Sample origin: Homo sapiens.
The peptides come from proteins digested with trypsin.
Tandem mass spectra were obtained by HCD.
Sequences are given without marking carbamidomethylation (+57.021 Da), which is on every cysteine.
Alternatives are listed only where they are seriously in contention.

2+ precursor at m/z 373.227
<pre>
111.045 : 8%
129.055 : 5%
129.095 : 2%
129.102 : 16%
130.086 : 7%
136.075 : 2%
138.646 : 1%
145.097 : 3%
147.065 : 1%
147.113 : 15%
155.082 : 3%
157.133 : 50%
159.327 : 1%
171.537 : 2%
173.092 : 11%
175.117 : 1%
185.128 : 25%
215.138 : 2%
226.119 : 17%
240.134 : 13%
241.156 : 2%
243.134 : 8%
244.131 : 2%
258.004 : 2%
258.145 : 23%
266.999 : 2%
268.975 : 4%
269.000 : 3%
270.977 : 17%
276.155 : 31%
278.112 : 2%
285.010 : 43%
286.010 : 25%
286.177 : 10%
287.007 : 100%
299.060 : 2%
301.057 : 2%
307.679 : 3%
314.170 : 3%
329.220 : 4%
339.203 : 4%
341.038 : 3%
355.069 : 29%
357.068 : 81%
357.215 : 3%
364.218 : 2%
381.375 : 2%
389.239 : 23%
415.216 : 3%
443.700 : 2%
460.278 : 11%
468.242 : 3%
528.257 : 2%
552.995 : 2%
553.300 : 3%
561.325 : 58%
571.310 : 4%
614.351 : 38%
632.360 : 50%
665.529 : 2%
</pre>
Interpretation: LATALQ[+0.9840]K (confidence 99%)
Modifications: deamidation on Q6
Theoretical neutral mass: 744.4382 Da
Bond coverage: 6 of 6
Precursor neutral mass: 744.439 Da
Peak identities: 147.113 is y1+ | 276.155 is y2+ | 389.239 is y3+ | 460.278 is y4+ | 561.325 is y5+ | 632.360 is y6+ | 185.128 is b2+ | 286.177 is b3+ | 357.215 is b4+ | 129.102 is y1-H2O+ | 130.086 is y1-NH3+ | 258.145 is y2-H2O+ | 614.351 is y6-H2O+ | 307.679 is y6-H2O++ | 339.203 is b4-H2O+ | 157.133 is a2+ | 329.220 is a4+ | 364.218 is precursor-H2O++ | 145.097 is internal AT-CO | 155.082 is internal AT-H2O | 173.092 is internal AT | 215.138 is internal LQ[+0.9840]-CO | 226.119 is internal ATA-H2O | 243.134 is internal LQ[+0.9840] | 244.131 is internal ATA | 314.170 is internal ALQ[+0.9840] | 415.216 is internal TALQ[+0.9840]